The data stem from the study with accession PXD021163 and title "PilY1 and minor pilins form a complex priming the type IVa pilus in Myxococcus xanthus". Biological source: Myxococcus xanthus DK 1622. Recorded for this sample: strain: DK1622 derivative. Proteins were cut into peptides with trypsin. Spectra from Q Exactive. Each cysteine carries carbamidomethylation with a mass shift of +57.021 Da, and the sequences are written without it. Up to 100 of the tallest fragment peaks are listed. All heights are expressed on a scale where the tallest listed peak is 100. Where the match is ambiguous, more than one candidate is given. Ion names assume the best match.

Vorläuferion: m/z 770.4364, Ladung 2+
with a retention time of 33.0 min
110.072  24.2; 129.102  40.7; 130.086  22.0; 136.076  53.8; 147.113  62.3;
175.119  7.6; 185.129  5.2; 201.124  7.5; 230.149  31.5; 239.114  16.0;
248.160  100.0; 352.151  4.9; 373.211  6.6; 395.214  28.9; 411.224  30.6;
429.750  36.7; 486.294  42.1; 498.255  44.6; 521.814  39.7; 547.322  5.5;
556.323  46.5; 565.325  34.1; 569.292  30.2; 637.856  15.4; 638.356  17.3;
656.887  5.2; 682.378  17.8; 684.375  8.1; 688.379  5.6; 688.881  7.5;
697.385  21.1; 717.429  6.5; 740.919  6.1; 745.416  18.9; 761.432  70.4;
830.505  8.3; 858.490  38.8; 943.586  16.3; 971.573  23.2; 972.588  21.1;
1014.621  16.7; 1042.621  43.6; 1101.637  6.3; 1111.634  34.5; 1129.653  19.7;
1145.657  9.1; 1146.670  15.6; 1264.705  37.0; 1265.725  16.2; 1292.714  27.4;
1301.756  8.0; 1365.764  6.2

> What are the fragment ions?
y1 +K at 147.113, y2 +T at 248.160, y3 +Y at 411.224, y4 +S at 498.255, y5 +A at 569.292, y6 +I at 682.378, y11 at 1145.657, y12 +R at 1301.756, b2 +HT at 239.114, b3 +R at 395.214, b7 at 745.416, b7^2 at 373.211, b8 +I at 858.490, b8^2 at 429.750, b9 +I at 971.573, b9^2 at 486.294, b10 +A at 1042.621, b10^2 at 521.814, b11 +S at 1129.653, b11^2 at 565.325, b12 +Y at 1292.714, b13^2 +T at 697.385, y1-H2O at 129.102, y1-NH3 at 130.086, y2-H2O at 230.149, b11-H2O at 1111.634, b11-H2O^2 at 556.323, b12-H2O^2 at 637.856, b12-NH3^2 at 638.356, b13-H2O^2 at 688.379, b13-NH3^2 at 688.881, a8 at 830.505, a9 at 943.586, a10 at 1014.621, precursor-H2O^2 at 761.432, internal-IA at 185.129, internal-SYT at 352.151, immonium H at 110.072, immonium Y at 136.076

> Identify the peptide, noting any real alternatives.
HTRPGPVIIASYTK
Confidence in the match: 99%

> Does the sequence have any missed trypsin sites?
No site was missed.

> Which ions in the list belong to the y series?
y1, y2, y3, y4, y5, y6, y11 and y12.